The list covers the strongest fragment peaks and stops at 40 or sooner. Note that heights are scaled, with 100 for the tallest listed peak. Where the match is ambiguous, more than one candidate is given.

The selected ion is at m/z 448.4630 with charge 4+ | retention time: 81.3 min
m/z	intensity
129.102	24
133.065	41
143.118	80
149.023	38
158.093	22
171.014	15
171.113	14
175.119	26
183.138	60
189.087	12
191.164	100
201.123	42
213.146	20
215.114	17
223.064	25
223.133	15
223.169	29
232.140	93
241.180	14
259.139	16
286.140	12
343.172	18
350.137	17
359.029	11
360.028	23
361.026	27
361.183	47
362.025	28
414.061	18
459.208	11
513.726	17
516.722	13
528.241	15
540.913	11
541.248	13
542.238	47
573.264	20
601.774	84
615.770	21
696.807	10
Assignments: 143.118 [a2]; 158.093 [y1-NH3]; 171.113 [b2]; 175.119 [y1]; 215.114 [y2-NH3]; 232.140 [y2]; 286.140 [b3]; 343.172 [y3-H2O]; 361.183 [y3]; 696.807 [y12^2]
Ranked matches: {"GIDIFDLVDGFISEGR with a calcium ion in place of two protons (+37.947 Da) (unlocalised)": "40%"}
Measured neutral mass: 1789.823 Da

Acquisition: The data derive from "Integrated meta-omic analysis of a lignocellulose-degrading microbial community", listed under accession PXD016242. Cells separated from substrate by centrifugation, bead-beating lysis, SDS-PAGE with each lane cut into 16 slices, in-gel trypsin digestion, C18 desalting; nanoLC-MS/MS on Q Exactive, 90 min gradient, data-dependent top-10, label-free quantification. Sample details: organism: SEM1b microbial consortium (Ruminiclostridium thermocellum, Coprothermobacter proteolyticus, Methanothermobacter thermautotrophicus and others); material: cells from culture; medium: spruce cellulose medium; time: 23 h. The proteins were cleaved with trypsin. Fragment spectra were generated by HCD and measured on Q Exactive.